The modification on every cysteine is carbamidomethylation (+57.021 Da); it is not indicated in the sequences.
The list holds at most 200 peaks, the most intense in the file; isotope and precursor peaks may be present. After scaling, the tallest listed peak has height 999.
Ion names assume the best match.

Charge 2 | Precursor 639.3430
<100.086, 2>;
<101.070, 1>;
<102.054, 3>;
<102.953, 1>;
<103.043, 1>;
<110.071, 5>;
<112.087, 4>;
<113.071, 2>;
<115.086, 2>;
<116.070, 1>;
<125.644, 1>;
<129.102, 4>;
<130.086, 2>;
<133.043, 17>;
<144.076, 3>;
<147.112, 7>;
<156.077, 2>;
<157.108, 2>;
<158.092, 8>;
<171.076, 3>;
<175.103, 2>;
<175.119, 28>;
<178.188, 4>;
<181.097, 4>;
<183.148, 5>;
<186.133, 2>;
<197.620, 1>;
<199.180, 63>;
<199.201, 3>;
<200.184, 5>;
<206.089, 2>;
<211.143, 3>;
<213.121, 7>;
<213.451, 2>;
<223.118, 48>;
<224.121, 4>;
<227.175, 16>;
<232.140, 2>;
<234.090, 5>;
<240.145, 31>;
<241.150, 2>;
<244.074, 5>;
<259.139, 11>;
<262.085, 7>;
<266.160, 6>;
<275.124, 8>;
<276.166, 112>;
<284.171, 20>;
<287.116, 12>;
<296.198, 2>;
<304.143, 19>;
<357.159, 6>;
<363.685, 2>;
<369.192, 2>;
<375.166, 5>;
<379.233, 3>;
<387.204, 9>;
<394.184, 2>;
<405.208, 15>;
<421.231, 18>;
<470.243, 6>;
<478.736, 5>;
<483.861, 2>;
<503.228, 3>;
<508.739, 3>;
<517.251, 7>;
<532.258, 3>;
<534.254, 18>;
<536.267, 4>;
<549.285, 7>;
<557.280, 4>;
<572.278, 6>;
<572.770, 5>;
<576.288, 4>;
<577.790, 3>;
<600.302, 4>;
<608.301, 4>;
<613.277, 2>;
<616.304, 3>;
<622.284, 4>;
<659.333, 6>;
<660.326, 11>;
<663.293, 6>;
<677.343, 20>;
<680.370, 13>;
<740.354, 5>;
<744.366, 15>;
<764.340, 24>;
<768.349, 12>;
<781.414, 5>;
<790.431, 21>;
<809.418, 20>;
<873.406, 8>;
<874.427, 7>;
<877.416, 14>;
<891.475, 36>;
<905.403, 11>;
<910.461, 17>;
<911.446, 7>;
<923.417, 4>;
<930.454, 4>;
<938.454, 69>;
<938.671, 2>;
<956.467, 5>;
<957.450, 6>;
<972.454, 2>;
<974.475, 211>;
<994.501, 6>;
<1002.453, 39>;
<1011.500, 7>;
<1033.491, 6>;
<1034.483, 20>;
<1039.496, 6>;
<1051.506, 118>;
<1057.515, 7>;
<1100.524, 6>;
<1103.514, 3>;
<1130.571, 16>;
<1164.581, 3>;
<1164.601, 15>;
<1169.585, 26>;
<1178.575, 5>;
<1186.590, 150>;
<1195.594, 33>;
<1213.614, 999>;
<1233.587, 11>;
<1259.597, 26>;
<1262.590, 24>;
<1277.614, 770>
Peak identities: 147.11: y1 +K; 284.17: y2 +H; 421.23: y3 +H; 549.29: y4 +Q; 677.34: y5 +Q; 790.43: y6 +I; 891.48: y7 +T; 1051.51: y8 +C; 1164.60: y9 +I; 227.18: b2 +LI; 387.20: b3 +C; 994.50: b8; 129.10: y1-H2O; 130.09: y1-NH3; 266.16: y2-H2O; 532.26: y4-NH3; 660.33: y5-NH3; 1033.49: y8-H2O; 1034.48: y8-NH3; 517.25: y8-H2O(2+); 369.19: b3-H2O; 470.24: b4-H2O; 557.28: b9-H2O(2+); 199.18: a2; 101.07: Imm-Q; 110.07: Imm-H; 133.04: Imm-C(cam); 200.18: a2 M+1
Leading candidate: LICTIQQHHK
ID confidence: 0.90
Close rivals: n/a
Modified residues: only the fixed ones; Molecular formula: C55H92N18O15S; Theoretical neutral mass: 1276.6710 Da; Error: +0.3 ppm; Intensity explained: 13%; Bond coverage: 9 of 9; Stretches of unproven order: none

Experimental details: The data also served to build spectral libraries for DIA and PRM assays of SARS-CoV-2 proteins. Cleavage enzyme: trypsin. Analysis was carried out on Orbitrap Fusion Lumos.